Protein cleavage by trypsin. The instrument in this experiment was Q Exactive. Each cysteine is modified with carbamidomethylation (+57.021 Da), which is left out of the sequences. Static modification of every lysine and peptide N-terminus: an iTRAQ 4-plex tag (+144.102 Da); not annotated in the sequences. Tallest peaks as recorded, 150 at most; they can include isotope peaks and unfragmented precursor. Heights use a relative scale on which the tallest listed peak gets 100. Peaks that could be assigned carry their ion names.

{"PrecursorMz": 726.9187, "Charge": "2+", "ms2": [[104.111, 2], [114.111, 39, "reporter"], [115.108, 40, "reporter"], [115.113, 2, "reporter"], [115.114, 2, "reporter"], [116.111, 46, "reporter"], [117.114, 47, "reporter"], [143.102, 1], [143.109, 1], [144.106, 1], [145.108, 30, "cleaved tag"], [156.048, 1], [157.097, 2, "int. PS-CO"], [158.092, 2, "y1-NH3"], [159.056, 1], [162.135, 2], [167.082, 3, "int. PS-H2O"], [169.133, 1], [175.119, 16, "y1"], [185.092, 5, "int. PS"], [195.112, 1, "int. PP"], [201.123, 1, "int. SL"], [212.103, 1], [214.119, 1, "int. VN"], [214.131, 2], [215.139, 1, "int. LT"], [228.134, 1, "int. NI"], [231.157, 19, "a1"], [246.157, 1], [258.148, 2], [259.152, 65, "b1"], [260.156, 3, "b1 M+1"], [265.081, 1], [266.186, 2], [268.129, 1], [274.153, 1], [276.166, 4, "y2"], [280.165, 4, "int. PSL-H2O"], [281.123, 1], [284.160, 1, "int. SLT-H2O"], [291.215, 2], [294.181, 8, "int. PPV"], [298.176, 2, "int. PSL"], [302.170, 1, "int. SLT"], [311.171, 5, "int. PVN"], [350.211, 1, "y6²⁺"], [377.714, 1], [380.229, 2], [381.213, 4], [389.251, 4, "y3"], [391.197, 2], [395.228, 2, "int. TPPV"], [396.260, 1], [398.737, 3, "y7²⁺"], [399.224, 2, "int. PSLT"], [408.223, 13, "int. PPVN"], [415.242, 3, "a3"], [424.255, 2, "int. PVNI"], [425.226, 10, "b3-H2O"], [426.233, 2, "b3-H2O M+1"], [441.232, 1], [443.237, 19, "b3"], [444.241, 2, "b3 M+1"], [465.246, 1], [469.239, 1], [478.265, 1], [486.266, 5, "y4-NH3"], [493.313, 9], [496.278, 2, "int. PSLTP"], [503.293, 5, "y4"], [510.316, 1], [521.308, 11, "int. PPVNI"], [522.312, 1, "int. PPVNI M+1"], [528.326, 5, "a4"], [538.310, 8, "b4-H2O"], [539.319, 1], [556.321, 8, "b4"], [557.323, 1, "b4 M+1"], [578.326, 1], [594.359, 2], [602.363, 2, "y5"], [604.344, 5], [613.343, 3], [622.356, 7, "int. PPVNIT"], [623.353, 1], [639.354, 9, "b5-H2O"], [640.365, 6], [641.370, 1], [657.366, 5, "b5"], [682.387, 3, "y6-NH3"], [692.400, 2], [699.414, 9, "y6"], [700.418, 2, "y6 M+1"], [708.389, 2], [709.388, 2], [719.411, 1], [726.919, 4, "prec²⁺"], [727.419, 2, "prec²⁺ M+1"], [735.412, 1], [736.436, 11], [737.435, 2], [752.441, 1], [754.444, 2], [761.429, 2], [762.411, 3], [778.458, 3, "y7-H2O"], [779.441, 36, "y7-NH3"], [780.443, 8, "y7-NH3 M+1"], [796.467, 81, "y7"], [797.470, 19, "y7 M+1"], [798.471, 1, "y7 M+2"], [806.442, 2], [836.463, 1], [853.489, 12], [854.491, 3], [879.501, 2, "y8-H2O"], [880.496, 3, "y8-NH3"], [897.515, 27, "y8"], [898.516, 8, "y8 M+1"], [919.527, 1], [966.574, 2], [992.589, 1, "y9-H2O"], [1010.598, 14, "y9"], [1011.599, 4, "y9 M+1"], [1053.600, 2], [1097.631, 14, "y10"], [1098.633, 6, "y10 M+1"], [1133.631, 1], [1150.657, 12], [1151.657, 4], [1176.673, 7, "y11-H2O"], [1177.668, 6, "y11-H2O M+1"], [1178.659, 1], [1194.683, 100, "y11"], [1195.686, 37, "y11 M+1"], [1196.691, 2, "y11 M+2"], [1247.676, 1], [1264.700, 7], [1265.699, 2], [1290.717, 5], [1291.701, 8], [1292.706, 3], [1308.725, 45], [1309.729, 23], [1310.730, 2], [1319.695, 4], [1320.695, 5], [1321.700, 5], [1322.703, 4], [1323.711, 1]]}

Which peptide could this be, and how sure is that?
NPSLTPPVNITR
Reliability: 99%